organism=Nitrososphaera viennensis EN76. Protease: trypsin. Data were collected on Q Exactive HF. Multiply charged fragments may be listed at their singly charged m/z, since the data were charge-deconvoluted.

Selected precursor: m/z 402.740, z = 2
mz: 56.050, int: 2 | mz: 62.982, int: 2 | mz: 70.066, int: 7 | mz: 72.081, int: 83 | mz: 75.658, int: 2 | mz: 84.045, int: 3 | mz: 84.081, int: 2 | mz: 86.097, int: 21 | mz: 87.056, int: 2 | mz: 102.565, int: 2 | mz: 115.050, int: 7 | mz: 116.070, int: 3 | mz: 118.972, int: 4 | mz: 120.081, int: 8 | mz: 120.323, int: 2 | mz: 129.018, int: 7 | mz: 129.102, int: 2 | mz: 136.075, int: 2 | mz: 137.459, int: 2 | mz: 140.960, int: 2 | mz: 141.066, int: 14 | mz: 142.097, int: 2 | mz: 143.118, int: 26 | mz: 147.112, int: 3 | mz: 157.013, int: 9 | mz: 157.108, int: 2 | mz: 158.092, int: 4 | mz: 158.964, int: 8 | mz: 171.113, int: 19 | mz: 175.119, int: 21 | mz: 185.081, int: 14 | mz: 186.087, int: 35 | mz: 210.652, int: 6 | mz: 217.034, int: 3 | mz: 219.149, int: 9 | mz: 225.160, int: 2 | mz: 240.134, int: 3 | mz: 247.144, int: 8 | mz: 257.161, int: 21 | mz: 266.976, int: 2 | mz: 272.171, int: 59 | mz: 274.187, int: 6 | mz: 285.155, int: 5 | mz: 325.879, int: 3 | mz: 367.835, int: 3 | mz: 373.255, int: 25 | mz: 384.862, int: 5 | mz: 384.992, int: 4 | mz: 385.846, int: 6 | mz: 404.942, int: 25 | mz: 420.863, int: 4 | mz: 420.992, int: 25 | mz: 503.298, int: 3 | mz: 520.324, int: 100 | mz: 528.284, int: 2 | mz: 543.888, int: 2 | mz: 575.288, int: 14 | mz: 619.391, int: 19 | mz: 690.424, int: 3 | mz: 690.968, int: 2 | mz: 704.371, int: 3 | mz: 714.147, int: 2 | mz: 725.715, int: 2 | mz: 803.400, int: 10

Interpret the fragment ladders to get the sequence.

Precursor m/z 402.740, charge 2+, neutral mass 803.465 Da.

Series: y; read from: C-terminus; start: water plus a proton (19.018):
y1 175.119: +156.101 = R
y2 274.187: +99.068 = V
y3 373.255: +99.068 = V
y4 520.324: +147.069 = F
y5 619.391: +99.067 = V
y6 690.424: +71.033 = A
Gap between the last y ion and the whole peptide (MH+): 114.05 = perhaps N, or G + G

Take a proton (1.007) as the start and read the b series from the N-terminus:
b? 115.050: +114.043 = perhaps N, or G + G
b? 186.087: +71.037 = A
b? 285.155: +99.068 = V

Sequence with mass gaps: [gap 114.043]AVFVVR.

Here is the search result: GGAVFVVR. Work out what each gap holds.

The gap of 114.043 is GG, calculated 114.043.
Calculated mass 803.465 Da; observed 803.465 Da.

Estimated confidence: 99%
Peak annotations:
m/z 520.32: y4
m/z 72.08: Imm-V
m/z 186.09: b3
m/z 143.12: internal AV-CO
m/z 373.26: y3
m/z 257.16: y2-NH3
m/z 175.12: y1
m/z 171.11: internal AV
m/z 619.39: y5
m/z 219.15: internal VF-CO
m/z 120.08: Imm-F
m/z 247.14: internal VF
m/z 115.05: b2
m/z 274.19: y2
m/z 285.16: b4
m/z 158.09: a3
m/z 503.30: y4-NH3
m/z 690.42: y6
m/z 87.06: a2
m/z 157.11: y1-H2O